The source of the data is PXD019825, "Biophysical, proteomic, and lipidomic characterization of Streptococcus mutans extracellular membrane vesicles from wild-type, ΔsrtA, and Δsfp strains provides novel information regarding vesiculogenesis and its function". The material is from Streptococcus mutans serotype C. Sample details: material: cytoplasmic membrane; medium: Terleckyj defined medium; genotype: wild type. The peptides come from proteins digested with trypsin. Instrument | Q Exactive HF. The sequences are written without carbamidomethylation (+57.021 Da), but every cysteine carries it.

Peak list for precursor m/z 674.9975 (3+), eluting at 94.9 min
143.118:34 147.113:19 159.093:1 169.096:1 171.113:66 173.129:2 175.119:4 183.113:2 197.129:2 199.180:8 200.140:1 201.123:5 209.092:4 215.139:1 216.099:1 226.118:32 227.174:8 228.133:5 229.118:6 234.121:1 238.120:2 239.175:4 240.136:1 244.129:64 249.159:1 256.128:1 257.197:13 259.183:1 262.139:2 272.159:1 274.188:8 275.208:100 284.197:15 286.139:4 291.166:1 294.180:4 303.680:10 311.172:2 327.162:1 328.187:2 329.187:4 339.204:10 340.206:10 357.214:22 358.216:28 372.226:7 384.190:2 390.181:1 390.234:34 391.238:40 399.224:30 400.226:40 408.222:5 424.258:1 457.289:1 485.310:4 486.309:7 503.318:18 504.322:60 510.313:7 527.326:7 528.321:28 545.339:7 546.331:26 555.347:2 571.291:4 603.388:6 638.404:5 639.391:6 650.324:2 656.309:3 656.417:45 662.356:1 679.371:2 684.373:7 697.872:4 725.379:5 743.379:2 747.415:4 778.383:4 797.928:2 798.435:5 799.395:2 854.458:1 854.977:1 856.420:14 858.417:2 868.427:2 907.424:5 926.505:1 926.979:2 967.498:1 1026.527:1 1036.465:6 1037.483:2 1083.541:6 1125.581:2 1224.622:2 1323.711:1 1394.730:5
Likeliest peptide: QVTETIAMIEEQNFDVR
P(correct): 90%
Mass error: -1.1 ppm; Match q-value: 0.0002; Organism: Streptococcus mutans; Observed mass: 2021.971 Da; Order taken from the database: Q1-V2, T3-I9, N13-D15
Peak annotations: 175.119 = y1 | 200.140 = a2 | 228.133 = b2 | 274.188 = y2 | 311.172 = b3-H2O | 650.324 = y5 | 725.379 = b7-H2O | 778.383 = y6 | 856.420 = b8-H2O | 907.424 = y7 | 1036.465 = y8